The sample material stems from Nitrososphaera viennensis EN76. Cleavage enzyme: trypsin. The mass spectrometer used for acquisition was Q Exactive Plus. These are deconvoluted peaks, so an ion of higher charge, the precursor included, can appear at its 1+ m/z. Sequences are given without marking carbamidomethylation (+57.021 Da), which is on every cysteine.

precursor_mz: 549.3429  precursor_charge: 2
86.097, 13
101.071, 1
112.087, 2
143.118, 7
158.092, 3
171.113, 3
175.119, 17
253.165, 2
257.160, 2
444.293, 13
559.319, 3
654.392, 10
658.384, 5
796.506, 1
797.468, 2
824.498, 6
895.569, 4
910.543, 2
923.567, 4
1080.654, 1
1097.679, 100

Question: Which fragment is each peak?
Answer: 175.119 [y1] | 444.293 [y4] | 559.319 [y5] | 658.384 [y6] | 171.113 [b2] | 654.392 [b6] | 824.498 [b8] | 923.567 [b9] | 158.092 [y1-NH3] | 257.160 [y2-NH3] | 797.468 [y7-NH3] | 910.543 [y8-NH3] | 143.118 [a2] | 796.506 [a8] | 895.569 [a9] | 1097.679 [precursor] | 86.097 [immonium L/I] | 112.087 [immonium R-NH3]

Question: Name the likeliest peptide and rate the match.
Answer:
* GIIRVDGLVR	very strong

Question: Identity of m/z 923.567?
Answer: m/z 923.567 is identified as b9, representing the first 9 residues (GIIRVDGLV), charge 1+.